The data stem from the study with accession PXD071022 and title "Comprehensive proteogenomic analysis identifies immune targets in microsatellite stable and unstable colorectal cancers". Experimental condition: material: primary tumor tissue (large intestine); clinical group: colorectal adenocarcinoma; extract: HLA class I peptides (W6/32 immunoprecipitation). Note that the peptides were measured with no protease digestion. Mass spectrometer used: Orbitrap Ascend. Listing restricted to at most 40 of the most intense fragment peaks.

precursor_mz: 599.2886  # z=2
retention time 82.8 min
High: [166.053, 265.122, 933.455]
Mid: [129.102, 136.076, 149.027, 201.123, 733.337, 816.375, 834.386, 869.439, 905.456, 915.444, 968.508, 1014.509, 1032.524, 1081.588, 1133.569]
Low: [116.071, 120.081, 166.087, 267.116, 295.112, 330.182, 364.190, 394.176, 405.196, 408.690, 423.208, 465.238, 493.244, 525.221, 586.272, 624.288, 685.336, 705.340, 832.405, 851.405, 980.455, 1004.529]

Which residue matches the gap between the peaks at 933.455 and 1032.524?
The gap comes to 99.069. The residue that fits is valine (V), residue mass 99.068.

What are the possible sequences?
KYMYFTVVM(+15.99)
Confidence: secure, 99%

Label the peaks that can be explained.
{"y1+": 166.053, "y2+": 265.122, "y3+": 364.190, "y4+": 465.238, "b3+": 423.208, "b4+": 586.272, "b5+": 733.337, "b6+": 834.386, "b7+": 933.455, "b8+": 1032.524, "y2-CH4SO+": 201.123, "b3-H2O+": 405.196, "b6-H2O+": 816.375, "b6-H2O++": 408.690, "b7-H2O+": 915.444, "b8-H2O+": 1014.509, "a5+": 705.340, "a7+": 905.456, "a8+": 1004.529, "internal YM-CO": 267.116, "internal YM": 295.112, "immonium F": 120.081, "immonium Y": 136.076}

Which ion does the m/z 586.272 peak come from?
The ion b4+ gives the peak at m/z 586.272; it corresponds to the first 4 residues (KYMY), charge 1+.

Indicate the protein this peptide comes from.
Pleckstrin homology-like domain family A member 1 (PHLDA1, Q8WV24), residues 248 to 256.

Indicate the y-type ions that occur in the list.
y1, y2, y3 and y4.